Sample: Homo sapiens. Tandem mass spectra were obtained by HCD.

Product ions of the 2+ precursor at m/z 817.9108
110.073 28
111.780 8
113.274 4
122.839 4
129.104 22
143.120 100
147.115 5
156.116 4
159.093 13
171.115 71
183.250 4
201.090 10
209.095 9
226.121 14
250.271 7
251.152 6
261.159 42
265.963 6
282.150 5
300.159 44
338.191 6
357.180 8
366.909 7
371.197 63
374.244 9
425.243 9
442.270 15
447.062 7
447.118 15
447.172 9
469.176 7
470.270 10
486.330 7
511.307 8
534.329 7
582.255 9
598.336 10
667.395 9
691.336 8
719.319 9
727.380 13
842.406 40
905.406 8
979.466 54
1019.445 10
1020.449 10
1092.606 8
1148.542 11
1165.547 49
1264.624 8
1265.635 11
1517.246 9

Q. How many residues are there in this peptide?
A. 13 residues in total.

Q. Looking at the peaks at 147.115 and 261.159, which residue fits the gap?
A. It works out to 114.044, which fits asparagine (N) (residue mass 114.043).

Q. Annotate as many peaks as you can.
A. 110.073 imm(H) | 129.104 y(1)-18 | 147.115 y(1) | 159.093 imm(W) | 261.159 y(2) | 374.244 y(3) | 470.270 b(4) | 511.307 y(4) | 598.336 y(5) | 727.380 y(6) | 842.406 y(7) | 979.466 y(8) | 1020.449 b(8)-17 | 1148.542 y(9)-17 | 1165.547 y(9)

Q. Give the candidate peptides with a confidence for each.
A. {"LEARWHDESHLNK": "very strong"}

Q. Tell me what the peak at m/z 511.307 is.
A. m/z 511.307 is labelled y(4), which refers to the last 4 residues (HLNK), charge 1+.

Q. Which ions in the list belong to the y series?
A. y1, y2, y3, y4, y5, y6, y7, y8 and y9.

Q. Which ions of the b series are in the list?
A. b4.